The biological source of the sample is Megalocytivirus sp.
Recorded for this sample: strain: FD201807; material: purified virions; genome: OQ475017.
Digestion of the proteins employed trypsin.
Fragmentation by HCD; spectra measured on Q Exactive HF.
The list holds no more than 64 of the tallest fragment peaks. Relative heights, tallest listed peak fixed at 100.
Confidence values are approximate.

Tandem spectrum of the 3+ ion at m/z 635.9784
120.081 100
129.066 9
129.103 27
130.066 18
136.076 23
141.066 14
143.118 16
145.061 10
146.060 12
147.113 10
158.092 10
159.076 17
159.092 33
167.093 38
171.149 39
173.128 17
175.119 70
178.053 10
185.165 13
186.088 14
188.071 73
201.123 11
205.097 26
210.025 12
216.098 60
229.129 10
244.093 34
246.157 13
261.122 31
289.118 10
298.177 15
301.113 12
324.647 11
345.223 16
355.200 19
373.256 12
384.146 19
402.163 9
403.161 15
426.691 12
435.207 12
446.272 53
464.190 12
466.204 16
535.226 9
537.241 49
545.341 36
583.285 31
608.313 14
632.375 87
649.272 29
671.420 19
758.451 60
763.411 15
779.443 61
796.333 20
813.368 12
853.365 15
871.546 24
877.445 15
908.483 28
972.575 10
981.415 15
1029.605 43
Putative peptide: QTGH[Carbamidomethyl]ANFGQEFSVTVAR [leaning, 65%]
Fragment ions:
120.081: F immonium
158.092: y1-NH3
175.119: y1
229.129: y2-NH3
246.157: y2
324.647: b6-H2O(2+)
345.223: y3
426.691: b8-H2O(2+)
446.272: y4
464.190: b4-NH3
535.226: b5-NH3
545.341: y5
632.375: y6
649.272: b6-NH3
779.443: y7
796.333: b7-NH3
813.368: b7
853.365: b8-NH3
908.483: y8
981.415: b9-NH3